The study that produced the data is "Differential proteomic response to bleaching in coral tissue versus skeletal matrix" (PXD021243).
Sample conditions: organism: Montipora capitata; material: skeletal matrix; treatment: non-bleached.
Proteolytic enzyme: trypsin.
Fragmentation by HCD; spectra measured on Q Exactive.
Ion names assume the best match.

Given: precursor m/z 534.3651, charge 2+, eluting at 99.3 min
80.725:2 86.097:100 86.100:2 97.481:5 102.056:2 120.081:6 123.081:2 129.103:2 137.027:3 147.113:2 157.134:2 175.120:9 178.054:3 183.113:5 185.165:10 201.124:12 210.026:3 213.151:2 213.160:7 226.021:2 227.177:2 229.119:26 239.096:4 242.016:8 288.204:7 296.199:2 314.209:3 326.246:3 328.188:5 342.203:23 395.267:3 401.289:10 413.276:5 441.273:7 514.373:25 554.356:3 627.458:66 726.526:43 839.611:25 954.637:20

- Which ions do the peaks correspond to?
  175.120	y1
288.204	y2
401.289	y3
514.373	y4
627.458	y5
726.526	y6
839.611	y7
954.637	y8
229.119	b2
342.203	b3
441.273	b4
554.356	b5
201.124	a2
314.209	a3
413.276	a4
185.165	internal IV-CO
213.160	internal IV
227.177	internal LI
326.246	internal IVL
328.188	internal DIV
86.097	imm L/I

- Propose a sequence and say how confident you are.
  IDIVLILLR, confident, 99%

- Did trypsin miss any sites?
  None were missed.

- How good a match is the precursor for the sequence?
  Using the theoretical m/z of 534.3630, one obtains an error of +4.0 ppm.

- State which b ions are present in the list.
  b2, b3, b4 and b5.